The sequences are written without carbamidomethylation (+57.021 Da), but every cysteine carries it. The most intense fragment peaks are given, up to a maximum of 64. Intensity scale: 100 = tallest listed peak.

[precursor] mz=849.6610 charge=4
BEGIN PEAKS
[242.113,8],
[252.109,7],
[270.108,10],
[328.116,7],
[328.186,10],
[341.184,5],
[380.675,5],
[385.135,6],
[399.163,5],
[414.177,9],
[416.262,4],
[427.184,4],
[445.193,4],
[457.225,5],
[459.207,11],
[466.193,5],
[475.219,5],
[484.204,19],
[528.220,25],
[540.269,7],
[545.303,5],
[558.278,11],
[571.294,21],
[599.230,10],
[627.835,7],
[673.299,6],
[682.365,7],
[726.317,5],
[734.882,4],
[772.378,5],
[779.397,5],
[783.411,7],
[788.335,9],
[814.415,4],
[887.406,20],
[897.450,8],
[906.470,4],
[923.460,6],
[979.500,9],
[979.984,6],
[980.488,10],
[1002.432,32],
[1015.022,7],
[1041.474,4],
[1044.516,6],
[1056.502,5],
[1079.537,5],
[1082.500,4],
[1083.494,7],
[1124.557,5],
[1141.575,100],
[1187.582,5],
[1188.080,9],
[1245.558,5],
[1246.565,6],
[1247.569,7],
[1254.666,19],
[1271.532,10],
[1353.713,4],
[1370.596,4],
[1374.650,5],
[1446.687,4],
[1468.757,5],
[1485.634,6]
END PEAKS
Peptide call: FEHNPYVDPDGVDVTELDVLPFNTHEQIR
Match confidence: firm
Not ruled out: nothing close
Theoretical neutral mass: 3394.6106 Da; Precursor mass error: +1.3 ppm; Share of listed intensity explained: 69%; Bonds covered: 19 of 28; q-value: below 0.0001; Taxon: Leishmania tarentolae; Observed mass: 3394.615 Da
Fragment assignments:
252.109: int(HN)
270.108: int(PDG)
328.116: int(DPD)
328.186: int(LDV)
385.135: int(DPDG)
414.177: b3
416.262: y3
427.184: int(VDPD)
445.193: int(DVTE)
459.207: int(TELD)
475.219: int(PYVD)
484.204: int(PDGVD)
528.220: b4
545.303: y4
571.294: y9^2+
627.835: y10^2+
682.365: y5
726.317: int(PFNTHE)
734.882: y12^2+
783.411: y6
788.335: b6
887.406: b7
897.450: y7
906.470: y15^2+
1002.432: b8
1044.516: y8
1124.557: y9-NH3
1141.575: y9
1254.666: y10
1271.532: b11
1353.713: y11
1370.596: b12
1468.757: y12
1485.634: b13

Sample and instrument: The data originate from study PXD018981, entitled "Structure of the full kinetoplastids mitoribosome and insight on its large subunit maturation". Organisms in this study: Leishmania tarentolae and Trypanosoma cruzi cruzi. Protease: trypsin. Measured on Q Exactive (HCD).